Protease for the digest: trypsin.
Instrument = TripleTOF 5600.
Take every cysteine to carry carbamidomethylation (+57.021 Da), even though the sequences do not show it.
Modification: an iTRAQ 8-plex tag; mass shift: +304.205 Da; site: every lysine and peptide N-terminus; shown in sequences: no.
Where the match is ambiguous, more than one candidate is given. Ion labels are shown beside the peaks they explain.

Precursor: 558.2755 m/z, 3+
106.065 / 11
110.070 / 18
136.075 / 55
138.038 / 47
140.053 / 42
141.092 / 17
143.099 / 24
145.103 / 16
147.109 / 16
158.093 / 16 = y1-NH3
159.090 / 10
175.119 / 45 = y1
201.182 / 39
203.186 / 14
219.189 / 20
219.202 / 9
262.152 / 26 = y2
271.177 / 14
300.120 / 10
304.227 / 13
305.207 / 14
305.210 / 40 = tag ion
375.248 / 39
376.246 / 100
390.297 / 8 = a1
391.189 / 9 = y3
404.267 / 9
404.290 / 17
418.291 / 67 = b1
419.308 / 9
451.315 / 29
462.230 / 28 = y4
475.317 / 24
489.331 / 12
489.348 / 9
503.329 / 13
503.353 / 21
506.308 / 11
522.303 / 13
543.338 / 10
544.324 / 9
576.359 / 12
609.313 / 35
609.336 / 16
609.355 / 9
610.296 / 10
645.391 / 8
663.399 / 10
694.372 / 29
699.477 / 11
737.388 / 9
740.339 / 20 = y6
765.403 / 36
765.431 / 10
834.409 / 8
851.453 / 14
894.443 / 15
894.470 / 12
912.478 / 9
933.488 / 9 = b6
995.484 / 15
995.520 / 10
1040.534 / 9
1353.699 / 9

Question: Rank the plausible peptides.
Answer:
- LPSDTDMFAESR (near certain, 99%)

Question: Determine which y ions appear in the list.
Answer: y1, y2, y3, y4 and y6.

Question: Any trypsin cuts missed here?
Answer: No, none.

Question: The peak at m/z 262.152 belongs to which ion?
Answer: The m/z 262.152 peak is y2, meaning the last 2 residues (SR), charge 1+.

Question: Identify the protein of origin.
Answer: Lipoxygenase (Ahy_A09g045390, A0A445BMA0), residues 314 to 325 (shared; other genes: 1).